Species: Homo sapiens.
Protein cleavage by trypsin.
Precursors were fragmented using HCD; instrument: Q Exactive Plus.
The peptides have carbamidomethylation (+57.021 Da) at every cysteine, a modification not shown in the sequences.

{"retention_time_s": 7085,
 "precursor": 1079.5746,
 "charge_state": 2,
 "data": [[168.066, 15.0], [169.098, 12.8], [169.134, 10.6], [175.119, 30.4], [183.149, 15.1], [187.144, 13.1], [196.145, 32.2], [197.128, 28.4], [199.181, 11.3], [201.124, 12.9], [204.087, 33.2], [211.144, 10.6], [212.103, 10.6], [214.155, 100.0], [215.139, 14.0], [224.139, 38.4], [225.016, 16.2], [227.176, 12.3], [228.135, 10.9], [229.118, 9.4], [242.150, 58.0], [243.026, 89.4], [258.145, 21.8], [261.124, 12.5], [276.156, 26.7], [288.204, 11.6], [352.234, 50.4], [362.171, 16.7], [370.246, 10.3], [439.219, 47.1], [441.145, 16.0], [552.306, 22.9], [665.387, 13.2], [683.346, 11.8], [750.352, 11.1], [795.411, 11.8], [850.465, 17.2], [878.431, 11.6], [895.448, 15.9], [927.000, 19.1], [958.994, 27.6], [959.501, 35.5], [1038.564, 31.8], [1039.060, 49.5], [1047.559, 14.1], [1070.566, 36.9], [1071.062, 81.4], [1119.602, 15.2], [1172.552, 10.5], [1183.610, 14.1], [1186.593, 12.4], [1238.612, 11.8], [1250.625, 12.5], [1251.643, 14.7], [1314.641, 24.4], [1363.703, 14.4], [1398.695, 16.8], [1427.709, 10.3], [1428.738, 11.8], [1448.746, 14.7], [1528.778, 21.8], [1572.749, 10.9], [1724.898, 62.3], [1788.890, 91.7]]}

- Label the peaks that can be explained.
  internal-TL-CO = 187.144, internal-TL-H2O = 197.128, internal-LL-CO = 199.181, a_2 = 214.155, internal-TL = 215.139, b_2-H2O = 224.139, internal-LL = 227.176, internal-NL = 228.135, b_2 = 242.150, y_2-H2O = 258.145, internal-PY = 261.124, y_2 = 276.156, b_3-H2O = 352.234, internal-PYT = 362.171, b_3 = 370.246, y_3 = 439.219, y_4 = 552.306, y_5 = 665.387, b_14-NH3^2+ = 795.411, y_7 = 850.465, y_16-CH4SO^2+ = 927.000, y_16^2+ = 958.994, y_16^2+ isotope = 959.501, precursor-H2O^2+ = 1070.566, precursor-NH3^2+ = 1071.062, y_10-CH4SO = 1119.602, y_10 = 1183.610, y_11 = 1314.641, y_13 = 1528.778, y_15-CH4SO = 1724.898, y_15 = 1788.890

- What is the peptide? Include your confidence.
  1. QIKPYTLMSM[Oxidation]VANLLYEK (very likely, 95%)
2. QIKPYTLM[Oxidation]SMVANLLYEK (long shot, 5%)

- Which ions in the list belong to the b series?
  b2 and b3.